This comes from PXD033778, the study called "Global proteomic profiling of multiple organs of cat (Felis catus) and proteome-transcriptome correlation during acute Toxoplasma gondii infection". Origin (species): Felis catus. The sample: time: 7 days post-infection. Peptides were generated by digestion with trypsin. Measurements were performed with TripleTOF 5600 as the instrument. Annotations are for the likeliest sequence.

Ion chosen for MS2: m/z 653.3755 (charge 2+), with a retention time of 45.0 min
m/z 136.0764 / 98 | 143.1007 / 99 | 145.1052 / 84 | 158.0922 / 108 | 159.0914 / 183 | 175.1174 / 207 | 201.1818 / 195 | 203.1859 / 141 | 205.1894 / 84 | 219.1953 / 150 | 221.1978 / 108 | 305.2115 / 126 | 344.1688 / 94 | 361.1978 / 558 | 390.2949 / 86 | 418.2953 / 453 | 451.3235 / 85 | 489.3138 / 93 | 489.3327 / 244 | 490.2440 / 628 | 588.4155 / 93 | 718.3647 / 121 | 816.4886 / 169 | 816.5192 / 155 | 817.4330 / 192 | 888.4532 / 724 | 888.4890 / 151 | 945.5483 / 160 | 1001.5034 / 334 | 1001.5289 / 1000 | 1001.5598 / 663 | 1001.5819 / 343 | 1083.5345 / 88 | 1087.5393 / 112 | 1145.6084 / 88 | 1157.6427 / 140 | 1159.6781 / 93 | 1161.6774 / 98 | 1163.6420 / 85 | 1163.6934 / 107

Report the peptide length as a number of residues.
Length: 8 residues.

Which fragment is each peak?
158.0922 is y1-NH3+, 159.0914 is Imm-W, 175.1174 is y1+, 305.2115 is tag ion, 344.1688 is y2-NH3+, 361.1978 is y2+, 390.2949 is a1+, 418.2953 is b1+, 489.3327 is b2+, 490.2440 is y3+, 718.3647 is y5+, 816.5192 is b5+, 817.4330 is y6+, 888.4532 is y7+, 945.5483 is b6+

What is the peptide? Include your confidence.
(+304.21)-LAVLDEWR, probability 99%

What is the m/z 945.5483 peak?
The annotation at m/z 945.5483 is b6+, which stands for the first 6 residues (LAVLDE), charge 1+.

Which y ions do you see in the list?
y1, y2, y3, y5, y6 and y7.

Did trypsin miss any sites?
The peptide contains none.

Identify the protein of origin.
N-acylneuraminate cytidylyltransferase (CMAS, A0ABI7YXC5), residues 351 to 358.